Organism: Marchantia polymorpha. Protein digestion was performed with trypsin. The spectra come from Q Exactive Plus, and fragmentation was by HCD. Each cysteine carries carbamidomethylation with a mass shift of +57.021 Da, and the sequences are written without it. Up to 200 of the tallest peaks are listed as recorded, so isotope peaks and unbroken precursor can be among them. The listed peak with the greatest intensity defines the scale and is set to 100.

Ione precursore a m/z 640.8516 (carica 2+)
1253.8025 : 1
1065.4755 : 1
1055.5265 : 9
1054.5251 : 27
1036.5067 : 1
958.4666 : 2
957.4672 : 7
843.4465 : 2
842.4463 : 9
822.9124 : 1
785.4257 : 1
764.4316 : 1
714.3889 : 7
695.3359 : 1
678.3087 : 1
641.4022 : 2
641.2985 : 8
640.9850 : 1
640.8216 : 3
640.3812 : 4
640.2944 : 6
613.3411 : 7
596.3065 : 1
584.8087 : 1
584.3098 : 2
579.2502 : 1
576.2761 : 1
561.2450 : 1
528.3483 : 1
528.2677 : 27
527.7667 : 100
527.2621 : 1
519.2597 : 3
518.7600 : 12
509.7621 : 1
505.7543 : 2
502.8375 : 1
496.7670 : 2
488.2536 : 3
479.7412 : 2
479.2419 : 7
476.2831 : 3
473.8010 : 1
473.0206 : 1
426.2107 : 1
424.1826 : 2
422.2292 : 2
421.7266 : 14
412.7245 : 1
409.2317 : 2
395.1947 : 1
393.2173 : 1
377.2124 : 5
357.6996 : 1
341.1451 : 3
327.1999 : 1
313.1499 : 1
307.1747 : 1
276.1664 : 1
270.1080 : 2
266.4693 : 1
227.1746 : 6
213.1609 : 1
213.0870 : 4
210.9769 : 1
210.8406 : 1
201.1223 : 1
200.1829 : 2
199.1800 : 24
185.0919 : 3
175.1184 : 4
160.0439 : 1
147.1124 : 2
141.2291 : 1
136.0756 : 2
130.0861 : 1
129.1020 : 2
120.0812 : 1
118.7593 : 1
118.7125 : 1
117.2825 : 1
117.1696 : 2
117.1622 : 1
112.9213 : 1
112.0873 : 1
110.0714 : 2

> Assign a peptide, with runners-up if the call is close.
LIPDGATHVTTR
Probability correct: 0.99
Also possible: none

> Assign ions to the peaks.
175.1184: y1, 276.1664: y2, 377.2124: y3, 476.2831: y4, 613.3411: y5, 714.3889: y6, 357.6996: y6++, 785.4257: y7, 393.2173: y7++, 842.4463: y8, 421.7266: y8++, 957.4672: y9, 479.2419: y9++, 1054.5251: y10, 527.7667: y10++, 584.3098: y11++, 227.1746: b2, 412.7245: y8-H2O++, 1036.5067: y10-H2O, 518.7600: y10-H2O++, 199.1800: a2, 185.0919: internal PD-CO, 201.1223: internal VT, 213.0870: internal PD, 270.1080: internal PDG, 341.1451: internal PDGA, 579.2502: internal PDGATH, 110.0714: Imm-H, 112.0873: Imm-R-NH3, 200.1829: a2 isotope, 422.2292: y8++ isotope, 479.7412: y9++ isotope, 519.2597: y10-H2O++ isotope, 528.2677: y10++ isotope, 584.8087: y11++ isotope, 843.4465: y8 isotope, 958.4666: y9 isotope, 1055.5265: y10 isotope

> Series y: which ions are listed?
y1, y2, y3, y4, y5, y6, y7, y8, y9, y10 and y11.

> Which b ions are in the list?
b2.

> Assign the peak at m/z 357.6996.
m/z 357.6996, ion y6++, the last 6 residues (THVTTR), charge 2+.